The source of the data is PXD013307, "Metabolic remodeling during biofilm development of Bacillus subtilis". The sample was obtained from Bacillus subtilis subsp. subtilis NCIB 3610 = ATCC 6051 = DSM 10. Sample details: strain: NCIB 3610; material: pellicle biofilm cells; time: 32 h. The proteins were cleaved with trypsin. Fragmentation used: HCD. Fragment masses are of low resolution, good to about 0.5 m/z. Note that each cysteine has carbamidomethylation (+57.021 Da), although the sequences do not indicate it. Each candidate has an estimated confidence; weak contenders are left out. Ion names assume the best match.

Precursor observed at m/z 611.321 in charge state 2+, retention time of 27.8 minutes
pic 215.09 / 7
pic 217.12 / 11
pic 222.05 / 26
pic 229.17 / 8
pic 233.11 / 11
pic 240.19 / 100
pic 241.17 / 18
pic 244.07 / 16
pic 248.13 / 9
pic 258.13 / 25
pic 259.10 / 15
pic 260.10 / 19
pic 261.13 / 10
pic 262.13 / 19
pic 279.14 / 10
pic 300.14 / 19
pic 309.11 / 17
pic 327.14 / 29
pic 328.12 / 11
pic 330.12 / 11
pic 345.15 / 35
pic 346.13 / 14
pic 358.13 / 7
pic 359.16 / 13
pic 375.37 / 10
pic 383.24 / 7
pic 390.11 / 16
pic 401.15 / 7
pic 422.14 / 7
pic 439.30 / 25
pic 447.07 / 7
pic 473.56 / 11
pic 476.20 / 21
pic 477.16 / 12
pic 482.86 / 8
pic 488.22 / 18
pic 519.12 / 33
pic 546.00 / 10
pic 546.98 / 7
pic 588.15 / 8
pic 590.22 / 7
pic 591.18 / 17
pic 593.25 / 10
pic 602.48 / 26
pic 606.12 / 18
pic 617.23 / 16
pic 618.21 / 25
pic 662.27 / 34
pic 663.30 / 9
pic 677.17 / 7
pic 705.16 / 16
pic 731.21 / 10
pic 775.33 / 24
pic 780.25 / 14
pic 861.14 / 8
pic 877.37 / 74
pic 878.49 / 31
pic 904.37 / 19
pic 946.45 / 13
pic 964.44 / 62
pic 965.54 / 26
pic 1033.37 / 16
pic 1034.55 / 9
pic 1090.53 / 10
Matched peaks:
mz,ion
260.10,y(2) +LK
359.16,y(3) +V
488.22,y(4) +E
617.23,y(5) +E
309.11,y(5)²⁺
780.25,y(6) +Y
877.37,y(7) +P
439.30,y(7)²⁺
964.44,y(8) +S
482.86,y(8)²⁺
258.13,b(2) +EK
345.15,b(3) +S
946.45,y(8)-H2O
240.19,b(2)-H2O
327.14,b(3)-H2O
588.15,b(5)-NH3
602.48,p-H2O²⁺
878.49,y(7) iso1
965.54,y(8) iso1
Candidate: EKSPYEEVLK
Reliability: 99%
Modified residues: none
Chemical formula: C55H88N12O19
Monoisotopic mass: 1220.6289 Da
Intensity explained: 48%
Precursor neutral mass: 1220.627 Da